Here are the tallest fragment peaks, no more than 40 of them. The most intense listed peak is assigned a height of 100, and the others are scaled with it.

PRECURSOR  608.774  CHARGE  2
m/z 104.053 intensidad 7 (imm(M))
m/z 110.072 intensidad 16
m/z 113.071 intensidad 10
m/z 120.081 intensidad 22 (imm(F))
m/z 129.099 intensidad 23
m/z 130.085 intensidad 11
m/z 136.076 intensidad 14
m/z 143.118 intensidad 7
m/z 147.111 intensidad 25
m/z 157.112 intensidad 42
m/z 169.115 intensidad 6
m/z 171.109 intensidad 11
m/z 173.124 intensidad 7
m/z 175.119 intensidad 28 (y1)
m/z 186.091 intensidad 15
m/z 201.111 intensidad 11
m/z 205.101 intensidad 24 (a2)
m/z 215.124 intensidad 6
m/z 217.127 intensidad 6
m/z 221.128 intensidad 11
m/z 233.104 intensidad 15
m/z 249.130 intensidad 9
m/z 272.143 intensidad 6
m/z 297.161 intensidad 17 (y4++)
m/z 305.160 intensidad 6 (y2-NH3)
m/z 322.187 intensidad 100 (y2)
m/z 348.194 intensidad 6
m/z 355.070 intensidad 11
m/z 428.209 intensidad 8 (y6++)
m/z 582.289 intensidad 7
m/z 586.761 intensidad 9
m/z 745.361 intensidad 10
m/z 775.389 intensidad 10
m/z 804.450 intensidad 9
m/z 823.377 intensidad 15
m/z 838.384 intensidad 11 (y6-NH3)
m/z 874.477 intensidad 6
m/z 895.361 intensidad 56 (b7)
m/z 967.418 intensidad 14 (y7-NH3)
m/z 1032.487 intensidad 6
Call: TMEFDRDFR - 0.99
Modifications: none
Molecular formula: C52H77N15O17S
Bonds covered: 4 of 8
Precursor neutral mass: 1215.533 Da
Order taken from the database: T1-E3, F4-D5, R6-D7

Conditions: Sample species: Gallus gallus. Sample conditions: strain: specific-pathogen-free White Leghorn; material: spleen; time: 4 days post-infection. Protease: trypsin. MS used: Q Exactive.